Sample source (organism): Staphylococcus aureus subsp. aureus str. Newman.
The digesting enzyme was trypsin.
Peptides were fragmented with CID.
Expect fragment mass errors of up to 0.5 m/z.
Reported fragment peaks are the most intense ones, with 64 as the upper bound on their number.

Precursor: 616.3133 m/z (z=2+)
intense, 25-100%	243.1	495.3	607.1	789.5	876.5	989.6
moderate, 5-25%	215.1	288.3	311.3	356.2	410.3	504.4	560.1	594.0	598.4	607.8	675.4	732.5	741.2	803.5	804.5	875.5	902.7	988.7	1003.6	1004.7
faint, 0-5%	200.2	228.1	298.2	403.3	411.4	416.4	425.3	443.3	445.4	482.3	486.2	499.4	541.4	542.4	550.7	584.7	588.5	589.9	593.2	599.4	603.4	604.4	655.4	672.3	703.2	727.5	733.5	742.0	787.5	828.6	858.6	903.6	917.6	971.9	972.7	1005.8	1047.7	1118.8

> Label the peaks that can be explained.
298.2,y2
445.4,y3
675.4,y5
789.5,y6
876.5,y7
989.6,y8
495.3,y8++
560.1,y9++
243.1,b2
356.2,b3
443.3,b4
672.3,b6
787.5,b7
425.3,b4-H2O
655.4,b6-NH3
215.1,a2
607.1,parent-H2O++

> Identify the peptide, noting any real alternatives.
LEISNDDFIR(+10.01) [0.99]

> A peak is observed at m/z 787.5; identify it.
Peak m/z 787.5 -> b7: the first 7 residues (LEISNDD), charge 1+.

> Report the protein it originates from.
Methionine--tRNA ligase (metG, P67578), residues 86 to 95.

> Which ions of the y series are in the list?
y2, y3, y5, y6, y7, y8 and y9.